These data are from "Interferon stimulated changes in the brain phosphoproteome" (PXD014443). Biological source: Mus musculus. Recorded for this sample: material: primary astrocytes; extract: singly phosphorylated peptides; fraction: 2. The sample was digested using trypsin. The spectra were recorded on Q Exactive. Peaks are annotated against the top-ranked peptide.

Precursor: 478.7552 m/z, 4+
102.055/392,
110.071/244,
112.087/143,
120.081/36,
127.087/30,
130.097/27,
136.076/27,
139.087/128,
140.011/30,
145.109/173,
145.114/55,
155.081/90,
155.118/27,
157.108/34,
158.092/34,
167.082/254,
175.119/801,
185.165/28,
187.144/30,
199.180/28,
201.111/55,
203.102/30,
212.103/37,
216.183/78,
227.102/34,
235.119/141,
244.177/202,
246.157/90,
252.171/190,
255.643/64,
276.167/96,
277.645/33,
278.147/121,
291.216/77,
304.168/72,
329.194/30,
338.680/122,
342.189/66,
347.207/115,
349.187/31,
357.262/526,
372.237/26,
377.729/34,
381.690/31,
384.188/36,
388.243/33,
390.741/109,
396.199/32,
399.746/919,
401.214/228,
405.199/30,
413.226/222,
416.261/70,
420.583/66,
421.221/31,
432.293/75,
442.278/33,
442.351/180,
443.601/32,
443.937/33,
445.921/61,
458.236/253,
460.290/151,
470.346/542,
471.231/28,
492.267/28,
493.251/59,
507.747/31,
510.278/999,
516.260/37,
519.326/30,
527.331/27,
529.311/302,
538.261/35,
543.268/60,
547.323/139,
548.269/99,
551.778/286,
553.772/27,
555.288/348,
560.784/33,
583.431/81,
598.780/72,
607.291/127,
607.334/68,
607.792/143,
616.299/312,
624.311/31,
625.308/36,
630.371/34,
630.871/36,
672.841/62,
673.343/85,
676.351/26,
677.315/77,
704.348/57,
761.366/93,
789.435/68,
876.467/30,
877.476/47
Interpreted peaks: 175.119 y1 +R | 401.214 y3 +PE | 201.111 y3^2+ | 458.236 y4 +G | 555.288 y5 +P | 278.147 y5^2+ | 244.177 b1 +[iTRAQ4plex]-V | 357.262 b2 +L | 470.346 b3 +L | 583.431 b4 +L | 527.331 b8^2+ | 157.108 y1-18 | 158.092 y1-17 | 384.188 y3-17 | 538.261 y5-17 | 624.311 y6-98 | 761.366 y7-98 | 516.260 y9-98^2+ | 551.778 y10-98^2+ | 616.299 y11-98^2+ | 672.841 y12-98^2+ | 630.371 b10-98^2+ | 216.183 a1 | 442.351 a3 | 342.189 int. ANR | 471.231 int. EANR | 102.055 Imm-E | 110.071 Imm-H | 112.087 Imm-R-17 | 145.109 cleaved tag | 630.871 b10-98^2+ 13C | 673.343 y12-98^2+ 13C
ID: [iTRAQ4plex]-VLLLEANRHS[Phospho]PGPER
ID confidence: near certain, 99%
Mods: an iTRAQ 4-plex tag on the N-terminus and phosphorylation on S10
Molecular formula: C77[13C]3H135N25[15N]O26P
Calculated monoisotopic mass: 1910.9849 Da
Mass error: +3.5 ppm
Order taken from the database: E5-R8, H9-S10, P13-E14